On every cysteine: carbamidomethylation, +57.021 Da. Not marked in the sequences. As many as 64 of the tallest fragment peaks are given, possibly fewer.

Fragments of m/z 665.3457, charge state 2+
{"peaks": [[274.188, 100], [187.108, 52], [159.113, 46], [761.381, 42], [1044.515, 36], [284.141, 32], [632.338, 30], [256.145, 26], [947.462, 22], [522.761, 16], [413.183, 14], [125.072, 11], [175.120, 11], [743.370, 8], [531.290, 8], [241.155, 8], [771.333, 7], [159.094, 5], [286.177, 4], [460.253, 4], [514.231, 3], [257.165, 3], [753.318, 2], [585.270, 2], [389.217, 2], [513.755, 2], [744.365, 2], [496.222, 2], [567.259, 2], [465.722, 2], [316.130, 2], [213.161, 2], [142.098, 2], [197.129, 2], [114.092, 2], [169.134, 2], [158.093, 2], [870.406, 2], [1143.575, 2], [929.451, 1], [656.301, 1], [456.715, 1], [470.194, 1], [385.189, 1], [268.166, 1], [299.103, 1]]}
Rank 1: SVVPWETAADVR
Confidence in the match: almost certain
Mods: none | Mass error: +3.3 ppm | Bond coverage: 10 of 11 | Protein: Phosphoethanolamine/phosphocholine phosphatase (PHOSPHO1, Q8TCT1) | Protein positions: 246-257 | Protein's organism: Homo sapiens | Neutral mass: 1328.677 Da
What each peak is:
- 158.093: y1-NH3
- 159.094: imm(W)
- 159.113: a2
- 169.134: int. VP-CO
- 175.120: y1
- 187.108: b2
- 197.129: int. VP
- 256.145: int. PW-CO
- 268.166: b3-H2O
- 274.188: y2
- 284.141: int. PW
- 286.177: b3
- 316.130: int. WE
- 389.217: y3
- 413.183: int. PWE
- 460.253: y4
- 465.722: y8-NH3++
- 513.755: y9-H2O++
- 514.231: int. PWET
- 522.761: y9++
- 531.290: y5
- 585.270: int. PWETA
- 632.338: y6
- 743.370: y7-H2O
- 761.381: y7
- 929.451: y8-H2O
- 947.462: y8
- 1044.515: y9
- 1143.575: y10

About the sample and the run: The biological source of the sample is Homo sapiens. Fragmentation was carried out by HCD.